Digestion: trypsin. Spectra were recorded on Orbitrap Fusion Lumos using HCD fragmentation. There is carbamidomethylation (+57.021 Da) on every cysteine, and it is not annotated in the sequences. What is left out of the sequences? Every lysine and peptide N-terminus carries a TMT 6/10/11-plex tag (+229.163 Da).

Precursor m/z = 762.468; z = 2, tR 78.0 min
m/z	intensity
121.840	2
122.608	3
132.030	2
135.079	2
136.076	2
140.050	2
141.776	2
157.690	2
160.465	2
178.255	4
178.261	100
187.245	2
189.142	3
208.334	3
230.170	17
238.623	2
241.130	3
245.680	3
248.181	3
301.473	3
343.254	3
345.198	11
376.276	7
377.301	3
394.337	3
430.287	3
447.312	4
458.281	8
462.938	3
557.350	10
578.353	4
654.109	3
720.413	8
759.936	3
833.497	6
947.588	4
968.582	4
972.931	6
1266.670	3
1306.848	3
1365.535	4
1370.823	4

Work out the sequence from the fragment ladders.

Precursor m/z 762.468, charge 2+, neutral mass 1522.921 Da.

In the y series, reading runs from the C-terminus and begins at water plus a proton (19.018):
y1 376.276: +357.258 = K(+229.16)
y2 447.312: +71.036 = A
y3 578.353: +131.041 = M
Beyond the last y ion, up to the whole peptide (MH+): 945.58 = an unassigned stretch

Reading from the N-terminal end, the b series starts at a proton (1.007):
b1 345.198: +344.191 = D with the terminal +229.16
b2 458.281: +113.083 = L/I
b3 557.350: +99.069 = V
b4 720.413: +163.063 = Y
b5 833.497: +113.084 = L/I

Between the cleavages of b 833.497 and y 578.353, by the precursor mass: 113.09 = L/I

Sequence matched: DLVYILMAK (theoretical mass 1522.920 Da). The mass differences alone cannot distinguish L from I.

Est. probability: 99%
Explained peaks: 136.076 immonium Y; 230.170 cleaved tag; 345.198 b1; 376.276 y1; 430.287 a2; 447.312 y2; 458.281 b2; 557.350 b3; 578.353 y3; 720.413 b4; 833.497 b5